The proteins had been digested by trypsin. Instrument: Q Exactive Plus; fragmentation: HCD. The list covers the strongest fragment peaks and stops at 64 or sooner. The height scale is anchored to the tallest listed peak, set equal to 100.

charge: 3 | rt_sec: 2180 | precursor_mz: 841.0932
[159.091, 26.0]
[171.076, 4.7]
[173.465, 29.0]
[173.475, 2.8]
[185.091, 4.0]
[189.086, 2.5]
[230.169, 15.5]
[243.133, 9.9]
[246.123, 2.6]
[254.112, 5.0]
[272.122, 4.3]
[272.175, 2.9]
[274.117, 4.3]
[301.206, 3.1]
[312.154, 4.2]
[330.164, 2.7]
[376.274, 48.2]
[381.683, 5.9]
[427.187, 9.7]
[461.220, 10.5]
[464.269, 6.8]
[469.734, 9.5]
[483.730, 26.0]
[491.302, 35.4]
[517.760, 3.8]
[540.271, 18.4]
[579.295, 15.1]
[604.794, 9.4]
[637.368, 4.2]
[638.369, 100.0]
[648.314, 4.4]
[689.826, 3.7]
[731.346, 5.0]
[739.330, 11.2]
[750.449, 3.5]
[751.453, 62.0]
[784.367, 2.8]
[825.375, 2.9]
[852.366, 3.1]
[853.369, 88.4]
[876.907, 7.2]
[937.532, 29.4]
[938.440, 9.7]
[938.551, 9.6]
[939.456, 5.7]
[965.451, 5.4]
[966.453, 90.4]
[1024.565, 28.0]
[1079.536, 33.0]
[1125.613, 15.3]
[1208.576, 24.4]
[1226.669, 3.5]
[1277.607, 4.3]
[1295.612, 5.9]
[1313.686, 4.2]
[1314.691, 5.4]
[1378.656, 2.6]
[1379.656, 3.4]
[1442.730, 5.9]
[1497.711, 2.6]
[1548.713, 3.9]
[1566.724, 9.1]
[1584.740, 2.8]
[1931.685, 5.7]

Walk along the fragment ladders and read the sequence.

Precursor (3+) at m/z 841.0932: neutral mass 2520.258 Da.

y series from the C-terminal end, starting value H2O + H+ (19.018):
y1 376.274: +357.256 = K(+229.16)
y2 491.302: +115.028 = D
y3 638.369: +147.067 = F
y4 751.453: +113.084 = L/I
y5 937.532: +186.079 = W
y6 1024.565: +87.033 = S
y7 1125.613: +101.048 = T
y8 1226.669: +101.056 = T
y9 1313.686: +87.017 = S
y10 1442.730: +129.044 = E
From the final y ion to the full peptide (MH+): 1078.54 = an unread stretch

b ions read from the N-terminal end; the starting point is a proton (1.007):
b1 301.206: +300.199 = A with the terminal +229.16
b2 464.269: +163.063 = Y
b3 579.295: +115.026 = D
b4 739.330: +160.035 = C(+57.02)
b5 853.369: +114.039 = N
b6 966.453: +113.084 = L/I
b7 1079.536: +113.083 = L/I
b8 1208.576: +129.040 = E
b9 1295.612: +87.036 = S
b11 1497.711: +202.099 = perhaps T + T
b12 1584.740: +87.029 = S

Record: peptide [TMT6plex]-AYDC[Carbamidomethyl]NIIESTTSWLFDK[TMT6plex], matched; mass 2520.261 Da, calculated. The steps do not tell L from I, so the letters chosen there are not shown by the ladders.

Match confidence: 99%
Interpreted peaks: 159.09: imm(W) | 171.08: internal ST-H2O | 189.09: internal ST | 230.17: intact tag | 243.13: internal IE | 246.12: internal SW-CO | 274.12: internal SW | 301.21: b(1) | 312.15: internal IES-H2O | 330.16: internal IES | 376.27: y(1) | 464.27: b(2) | 491.30: y(2) | 579.30: b(3) | 638.37: y(3) | 739.33: b(4) | 751.45: y(4) | 825.38: a(5) | 853.37: b(5) | 937.53: y(5) | 966.45: b(6) | 1024.57: y(6) | 1079.54: b(7) | 1125.61: y(7) | 1208.58: b(8) | 1226.67: y(8) | 1277.61: b(9)-H2O | 1295.61: b(9) | 1313.69: y(9) | 1314.69: y(9) 13C | 1378.66: b(10)-H2O | 1379.66: b(10)-H2O 13C | 1442.73: y(10) | 1497.71: b(11) | 1566.72: b(12)-H2O | 1584.74: b(12)